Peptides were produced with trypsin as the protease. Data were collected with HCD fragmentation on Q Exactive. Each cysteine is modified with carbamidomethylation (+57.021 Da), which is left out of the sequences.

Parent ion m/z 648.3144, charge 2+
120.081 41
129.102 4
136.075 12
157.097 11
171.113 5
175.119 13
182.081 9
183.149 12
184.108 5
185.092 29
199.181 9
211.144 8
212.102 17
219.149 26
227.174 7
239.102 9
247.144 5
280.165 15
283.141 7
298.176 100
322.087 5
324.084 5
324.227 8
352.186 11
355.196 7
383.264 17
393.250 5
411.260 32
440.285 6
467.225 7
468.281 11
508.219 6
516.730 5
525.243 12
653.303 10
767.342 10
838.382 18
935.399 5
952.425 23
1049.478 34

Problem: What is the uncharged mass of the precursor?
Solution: It comes to 1294.614 Da, via (m/z − 1.00728) × 2.

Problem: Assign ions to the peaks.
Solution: y1+ 175.119, y3+ 467.225, y4+ 653.303, y5+ 767.342, y6+ 838.382, y7+ 952.425, y8+ 1049.478, y8++ 525.243, b2+ 247.144, y7-NH3+ 935.399, y8-NH3++ 516.730, a2+ 219.149, internal-PNA 283.141, immonium F 120.081, immonium Y 136.075

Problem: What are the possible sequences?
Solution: VFPNANWYER (confident)

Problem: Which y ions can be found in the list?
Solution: y1, y3, y4, y5, y6, y7 and y8.